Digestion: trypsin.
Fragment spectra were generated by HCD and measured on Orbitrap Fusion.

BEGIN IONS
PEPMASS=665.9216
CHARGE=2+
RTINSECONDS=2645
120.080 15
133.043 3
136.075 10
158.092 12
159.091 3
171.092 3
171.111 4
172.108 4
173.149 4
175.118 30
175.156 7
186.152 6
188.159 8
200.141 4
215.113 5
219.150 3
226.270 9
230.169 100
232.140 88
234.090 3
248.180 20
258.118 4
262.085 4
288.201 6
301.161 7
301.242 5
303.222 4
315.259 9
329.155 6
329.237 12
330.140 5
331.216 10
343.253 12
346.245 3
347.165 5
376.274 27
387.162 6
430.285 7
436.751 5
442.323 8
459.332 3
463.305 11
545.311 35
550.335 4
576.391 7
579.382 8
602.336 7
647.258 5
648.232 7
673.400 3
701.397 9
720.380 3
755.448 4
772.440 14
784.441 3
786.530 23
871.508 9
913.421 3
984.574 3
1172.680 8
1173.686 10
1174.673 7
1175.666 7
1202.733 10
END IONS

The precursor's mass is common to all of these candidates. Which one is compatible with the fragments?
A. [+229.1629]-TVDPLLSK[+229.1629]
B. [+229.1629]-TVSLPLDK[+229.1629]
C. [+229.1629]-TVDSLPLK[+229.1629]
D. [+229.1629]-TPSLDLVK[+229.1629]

Choice A, [+229.1629]-TVDPLLSK[+229.1629]. Number of matched b and y ions: 8 for A, 3 for B, 5 for C and 2 for D.

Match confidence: 0.99
Ion assignments: 230.169 -> whole tag | 545.311 -> b(3) | 376.274 -> y(1) | 786.530 -> y(5) | 463.305 -> y(2) | 331.216 -> b(1) | 576.391 -> y(3) | 430.285 -> b(2) | 755.448 -> b(5) | 303.222 -> a(1)